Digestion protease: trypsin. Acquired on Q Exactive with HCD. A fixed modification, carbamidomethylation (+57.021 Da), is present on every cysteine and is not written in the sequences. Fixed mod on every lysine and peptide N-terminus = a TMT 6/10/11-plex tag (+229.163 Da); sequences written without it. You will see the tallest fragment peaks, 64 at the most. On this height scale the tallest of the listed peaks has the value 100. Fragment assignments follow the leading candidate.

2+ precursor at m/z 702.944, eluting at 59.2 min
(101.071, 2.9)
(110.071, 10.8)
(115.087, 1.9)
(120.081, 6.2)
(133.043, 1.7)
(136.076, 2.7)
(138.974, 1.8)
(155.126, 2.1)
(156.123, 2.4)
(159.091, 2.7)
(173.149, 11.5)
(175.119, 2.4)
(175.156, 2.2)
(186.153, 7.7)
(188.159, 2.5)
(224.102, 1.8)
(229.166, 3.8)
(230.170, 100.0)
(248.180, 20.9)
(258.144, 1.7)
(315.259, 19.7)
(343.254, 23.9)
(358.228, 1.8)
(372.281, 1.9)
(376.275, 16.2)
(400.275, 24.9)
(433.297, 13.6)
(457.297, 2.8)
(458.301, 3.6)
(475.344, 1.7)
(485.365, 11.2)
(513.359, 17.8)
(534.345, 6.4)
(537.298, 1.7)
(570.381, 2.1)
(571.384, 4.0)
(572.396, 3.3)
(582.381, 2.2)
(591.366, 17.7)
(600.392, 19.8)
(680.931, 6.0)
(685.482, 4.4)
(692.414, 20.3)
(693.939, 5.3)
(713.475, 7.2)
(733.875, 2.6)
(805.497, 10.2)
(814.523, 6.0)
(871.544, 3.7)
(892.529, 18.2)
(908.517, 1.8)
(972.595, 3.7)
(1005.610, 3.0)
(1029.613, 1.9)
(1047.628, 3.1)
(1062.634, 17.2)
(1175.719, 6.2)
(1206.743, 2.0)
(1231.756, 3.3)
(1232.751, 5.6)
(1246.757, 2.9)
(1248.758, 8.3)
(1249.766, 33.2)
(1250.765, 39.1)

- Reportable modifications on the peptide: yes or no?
  No modifications to list.

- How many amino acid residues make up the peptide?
  Length: 10 residues.

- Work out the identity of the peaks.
  y(1) 376.275, y(2) 433.297, y(3) 534.345, y(4) 591.366, y(5) 692.414, y(6) 805.497, y(7) 892.529, y(8) 1005.610, y(9) 1062.634, b(1) 343.254, b(2) 400.275, b(3) 513.359, b(4) 600.392, b(5) 713.475, b(6) 814.523, b(7) 871.544, b(8) 972.595, b(9) 1029.613, b(4)-H2O 582.381, a(1) 315.259, a(2) 372.281, a(3) 485.365, a(4) 572.396, a(5) 685.482, prec-H2O++ 693.939, int GLS 258.144, whole tag 230.170

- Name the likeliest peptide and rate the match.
  LGLSLTGTGK - very strong, 99%

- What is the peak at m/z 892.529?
  The peak at m/z 892.529 comes from y(7), that is, the last 7 residues (SLTGTGK), charge 1+.

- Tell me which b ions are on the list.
  b1, b2, b3, b4, b5, b6, b7, b8 and b9.